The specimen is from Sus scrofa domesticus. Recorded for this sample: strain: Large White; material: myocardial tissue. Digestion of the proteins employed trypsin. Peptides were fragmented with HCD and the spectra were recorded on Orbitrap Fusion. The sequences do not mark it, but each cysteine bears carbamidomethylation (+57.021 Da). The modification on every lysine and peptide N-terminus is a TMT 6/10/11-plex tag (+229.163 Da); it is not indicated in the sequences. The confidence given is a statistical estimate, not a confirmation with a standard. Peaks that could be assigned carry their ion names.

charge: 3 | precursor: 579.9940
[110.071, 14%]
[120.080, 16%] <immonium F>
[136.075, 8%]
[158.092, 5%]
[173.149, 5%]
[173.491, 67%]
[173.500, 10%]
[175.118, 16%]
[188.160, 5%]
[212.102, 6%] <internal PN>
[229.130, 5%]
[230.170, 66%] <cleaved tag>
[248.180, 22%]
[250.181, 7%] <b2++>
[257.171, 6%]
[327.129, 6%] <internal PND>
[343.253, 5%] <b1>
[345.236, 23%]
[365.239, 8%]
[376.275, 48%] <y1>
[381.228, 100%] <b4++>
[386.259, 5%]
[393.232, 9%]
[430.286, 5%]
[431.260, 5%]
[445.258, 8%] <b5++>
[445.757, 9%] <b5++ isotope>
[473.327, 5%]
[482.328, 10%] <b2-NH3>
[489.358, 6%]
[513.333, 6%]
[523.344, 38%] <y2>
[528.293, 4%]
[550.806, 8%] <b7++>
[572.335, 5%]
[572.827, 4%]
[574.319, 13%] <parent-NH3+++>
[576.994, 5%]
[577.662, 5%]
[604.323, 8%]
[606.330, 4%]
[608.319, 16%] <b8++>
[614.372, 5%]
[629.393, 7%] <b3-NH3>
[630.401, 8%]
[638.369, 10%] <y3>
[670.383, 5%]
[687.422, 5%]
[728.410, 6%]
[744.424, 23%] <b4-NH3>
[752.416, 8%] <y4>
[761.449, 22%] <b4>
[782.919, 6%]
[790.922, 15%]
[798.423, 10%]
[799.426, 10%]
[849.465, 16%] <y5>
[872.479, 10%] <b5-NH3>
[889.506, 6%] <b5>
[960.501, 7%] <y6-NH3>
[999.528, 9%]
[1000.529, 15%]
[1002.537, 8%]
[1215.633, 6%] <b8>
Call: LRFDQPNDFK, 99%
Modifications: only the fixed ones; Formula: C74[13C]8H126N18[15N]2O21; Precursor error: -0.8 ppm; Backbone bonds with an ion: 8 of 9; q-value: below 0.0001; Neutral mass: 1736.960 Da; Residues whose order the peaks leave open: F3-D4